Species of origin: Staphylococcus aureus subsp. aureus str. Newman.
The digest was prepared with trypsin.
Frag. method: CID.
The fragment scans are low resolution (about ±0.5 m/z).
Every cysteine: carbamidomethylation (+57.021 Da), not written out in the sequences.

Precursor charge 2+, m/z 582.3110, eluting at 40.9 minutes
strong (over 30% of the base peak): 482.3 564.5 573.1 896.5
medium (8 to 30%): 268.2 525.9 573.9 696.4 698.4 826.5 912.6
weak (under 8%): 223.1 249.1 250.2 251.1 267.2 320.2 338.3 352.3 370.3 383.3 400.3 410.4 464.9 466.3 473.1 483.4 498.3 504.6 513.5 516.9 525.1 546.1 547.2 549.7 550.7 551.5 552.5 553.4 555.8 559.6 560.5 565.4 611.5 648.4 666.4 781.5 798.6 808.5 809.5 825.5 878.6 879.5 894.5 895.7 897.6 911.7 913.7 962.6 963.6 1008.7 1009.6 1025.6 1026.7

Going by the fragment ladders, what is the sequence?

For the precursor at m/z 582.3110 in charge state 2+, the neutral mass is 1162.607 Da.

y ions: C-terminus first, starting mass water plus a proton (19.018):
y? 268.2: +249.2 = a stretch that the mass alone does not identify
y? 383.3: +115.1 = D
y? 498.3: +115.0 = D
y? 611.5: +113.2 = L/I
y? 698.4: +86.9 = S
y? 826.5: +128.1 = K/Q
How far from the last y ion to MH+? 337.1 = a stretch that the mass alone does not identify

The b series is read from the N-terminus and starts from a proton (1.007):
b? 338.3: +337.3 = a stretch that the mass alone does not identify
b? 466.3: +128.0 = K/Q
b? 553.4: +87.1 = S
b? 666.4: +113.0 = L/I
b? 781.5: +115.1 = D
b? 896.5: +115.0 = D
b? 1009.6: +113.1 = L/I
Last b -> MH+ - H2O (whole peptide): 136.0 = a stretch that the mass alone does not identify

Together the steps give [gap 337.3](K/Q)SLDDL[gap 136.0], with each open stretch written as its mass. Each L may be isoleucine.

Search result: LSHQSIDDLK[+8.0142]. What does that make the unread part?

LSH weighs 337.175, for the gap of 337.3.
K[+8.0142] weighs 136.109, for the gap of 136.0.
The whole peptide comes to 1162.607 Da, against 1162.607 measured.

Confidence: very strong, 99%
Peaks accounted for: 268.2 -> y2; 383.3 -> y3; 498.3 -> y4; 611.5 -> y5; 698.4 -> y6; 826.5 -> y7; 482.3 -> y8++; 525.9 -> y9++; 338.3 -> b3; 466.3 -> b4; 553.4 -> b5; 666.4 -> b6; 781.5 -> b7; 896.5 -> b8; 1009.6 -> b9; 808.5 -> y7-H2O; 809.5 -> y7-NH3; 320.2 -> b3-H2O; 648.4 -> b6-H2O; 573.1 -> precursor-H2O++; 897.6 -> b8 isotope